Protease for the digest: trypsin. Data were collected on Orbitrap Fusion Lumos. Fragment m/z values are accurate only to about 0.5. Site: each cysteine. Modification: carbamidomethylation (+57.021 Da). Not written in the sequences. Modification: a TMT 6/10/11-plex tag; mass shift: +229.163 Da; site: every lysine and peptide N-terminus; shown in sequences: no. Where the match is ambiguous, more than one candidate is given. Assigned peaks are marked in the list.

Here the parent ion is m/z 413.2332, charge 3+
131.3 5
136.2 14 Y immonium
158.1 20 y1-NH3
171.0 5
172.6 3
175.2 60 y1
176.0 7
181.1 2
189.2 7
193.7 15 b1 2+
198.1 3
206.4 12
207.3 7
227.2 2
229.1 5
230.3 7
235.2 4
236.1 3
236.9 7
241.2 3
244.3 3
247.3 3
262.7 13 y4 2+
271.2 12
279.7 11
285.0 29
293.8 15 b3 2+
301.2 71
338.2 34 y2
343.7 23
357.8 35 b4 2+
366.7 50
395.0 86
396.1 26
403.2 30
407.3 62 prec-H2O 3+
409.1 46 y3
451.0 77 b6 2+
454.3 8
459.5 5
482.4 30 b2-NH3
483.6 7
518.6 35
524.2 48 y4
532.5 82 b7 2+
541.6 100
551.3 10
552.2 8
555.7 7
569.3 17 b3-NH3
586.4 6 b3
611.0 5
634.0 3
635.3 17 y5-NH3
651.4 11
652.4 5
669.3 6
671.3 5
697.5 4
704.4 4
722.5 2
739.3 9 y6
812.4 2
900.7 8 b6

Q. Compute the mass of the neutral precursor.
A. With 1.00728 as the proton mass, (m/z − 1.00728) × 3 = 1236.678 Da.

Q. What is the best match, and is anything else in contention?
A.
* RLSQDAYR 99%

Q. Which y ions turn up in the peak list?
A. y1, y2, y3, y4 and y6.

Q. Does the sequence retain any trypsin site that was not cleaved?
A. The missed-cleavage count is 1, with no cut after R1.

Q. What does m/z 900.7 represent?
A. m/z: 900.7 | Ion: b6 | Description: the first 6 residues (RLSQDA), charge 1+

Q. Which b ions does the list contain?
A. b1, b3, b4, b6 and b7.